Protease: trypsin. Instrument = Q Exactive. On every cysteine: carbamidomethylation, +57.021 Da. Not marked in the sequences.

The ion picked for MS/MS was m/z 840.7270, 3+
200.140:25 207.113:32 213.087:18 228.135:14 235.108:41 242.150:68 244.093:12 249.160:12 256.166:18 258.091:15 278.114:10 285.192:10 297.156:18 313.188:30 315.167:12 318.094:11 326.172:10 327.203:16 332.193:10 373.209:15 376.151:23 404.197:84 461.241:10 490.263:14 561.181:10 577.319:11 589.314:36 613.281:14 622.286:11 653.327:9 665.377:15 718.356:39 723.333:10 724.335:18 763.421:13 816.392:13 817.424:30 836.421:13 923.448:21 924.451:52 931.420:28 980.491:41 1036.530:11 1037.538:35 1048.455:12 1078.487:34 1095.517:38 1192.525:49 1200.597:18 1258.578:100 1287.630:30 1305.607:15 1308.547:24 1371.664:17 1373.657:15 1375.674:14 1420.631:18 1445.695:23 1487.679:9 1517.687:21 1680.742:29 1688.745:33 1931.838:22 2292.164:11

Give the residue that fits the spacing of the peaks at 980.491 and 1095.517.
For a gap of 115.026, the match is aspartate (D), with residue mass 115.027.

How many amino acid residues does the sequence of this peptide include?
Residue count: 22.

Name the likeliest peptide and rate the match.
AVAALYNESDDIYDYVEGKPCK
Probability correct: 99%

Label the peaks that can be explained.
404.20 y3, 589.31 y5, 718.36 y6, 817.42 y7, 980.49 y8, 1095.52 y9, 1258.58 y10, 1371.66 y11, 1688.75 y14, 242.15 b3, 313.19 b4, 1078.49 y9-NH3, 285.19 a4, 256.17 internal AAL, 297.16 internal EGK-H2O, 315.17 internal EGK, 318.09 internal SDD
Likely also present: YPDINFDYYSAGAGK (2+, m/z 840.88): 332.19 y4, 376.15 b3, 490.26 y6, 653.33 y7, 816.39 y8, 931.42 y9, 1192.53 y11, 1305.61 y12, 1420.63 y13, 1517.69 y14